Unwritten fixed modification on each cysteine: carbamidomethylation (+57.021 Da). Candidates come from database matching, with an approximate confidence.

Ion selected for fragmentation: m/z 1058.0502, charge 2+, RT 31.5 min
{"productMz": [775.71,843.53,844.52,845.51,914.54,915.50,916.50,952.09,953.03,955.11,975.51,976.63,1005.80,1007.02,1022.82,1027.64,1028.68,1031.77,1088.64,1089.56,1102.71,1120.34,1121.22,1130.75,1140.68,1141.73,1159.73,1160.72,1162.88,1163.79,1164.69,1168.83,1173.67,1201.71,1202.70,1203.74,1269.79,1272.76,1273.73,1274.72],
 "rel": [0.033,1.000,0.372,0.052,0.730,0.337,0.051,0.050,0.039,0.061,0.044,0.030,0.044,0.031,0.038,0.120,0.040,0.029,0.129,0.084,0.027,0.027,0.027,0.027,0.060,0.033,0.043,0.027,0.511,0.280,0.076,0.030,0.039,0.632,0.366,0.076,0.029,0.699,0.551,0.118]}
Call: AVAALEEYQLIAPGEEQGVK
Estimated confidence: 0.90
Modifications: none; Chemical formula: C94H151N23O32; Theoretical neutral mass: 2114.0895 Da; Error: -1.7 ppm; Backbone bonds with an ion: 4 of 19; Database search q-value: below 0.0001; Precursor neutral mass: 2114.086 Da; Order taken from the database: A1-Q9, P13-K20
Assignments: 843.53 y8; 844.52 y8 M+1; 914.54 y9; 915.50 y9 M+1; 975.51 b9; 976.63 b9 M+1; 1027.64 y10; 1028.68 y10 M+1; 1088.64 b10; 1089.56 b10 M+1; 1140.68 y11; 1141.73 y11 M+1; 1201.71 b11; 1202.70 b11 M+1; 1272.76 b12; 1273.73 b12 M+1

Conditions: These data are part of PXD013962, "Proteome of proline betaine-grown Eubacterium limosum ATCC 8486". The sample comes from Eubacterium limosum. Conditions of this sample: strain: ATCC 8486; material: cells; medium: defined medium with 50 mM proline betaine; treatment: growth substrate proline betaine. The proteins had been digested by trypsin. Instrument = Orbitrap Fusion. MS2 resolution: low (0.5 m/z tolerance).